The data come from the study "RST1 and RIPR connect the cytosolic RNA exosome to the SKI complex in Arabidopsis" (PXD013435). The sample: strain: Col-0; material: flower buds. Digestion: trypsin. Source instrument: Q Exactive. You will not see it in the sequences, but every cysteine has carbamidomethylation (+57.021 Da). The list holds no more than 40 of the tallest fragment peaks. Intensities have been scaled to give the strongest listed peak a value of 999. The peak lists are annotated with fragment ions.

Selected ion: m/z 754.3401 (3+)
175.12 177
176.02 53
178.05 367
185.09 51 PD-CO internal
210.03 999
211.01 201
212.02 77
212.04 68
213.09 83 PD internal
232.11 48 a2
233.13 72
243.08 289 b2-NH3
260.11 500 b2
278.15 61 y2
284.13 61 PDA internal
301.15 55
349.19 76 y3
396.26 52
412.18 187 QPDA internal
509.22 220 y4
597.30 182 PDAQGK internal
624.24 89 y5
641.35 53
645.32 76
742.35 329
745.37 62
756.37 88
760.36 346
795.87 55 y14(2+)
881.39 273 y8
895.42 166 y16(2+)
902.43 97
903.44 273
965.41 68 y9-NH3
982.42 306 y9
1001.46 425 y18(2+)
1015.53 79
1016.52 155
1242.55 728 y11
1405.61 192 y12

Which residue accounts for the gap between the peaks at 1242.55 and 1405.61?
Gap of 163.06 observed, consistent with residue mass 163.06 for tyrosine (Y).

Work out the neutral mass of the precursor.
2259.998 Da, from (m/z − 1.00728) × 3.

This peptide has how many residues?
Residue count: 20.

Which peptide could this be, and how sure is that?
MQPDAQGKYPYTGSLDCAMK
Est. probability: 0.99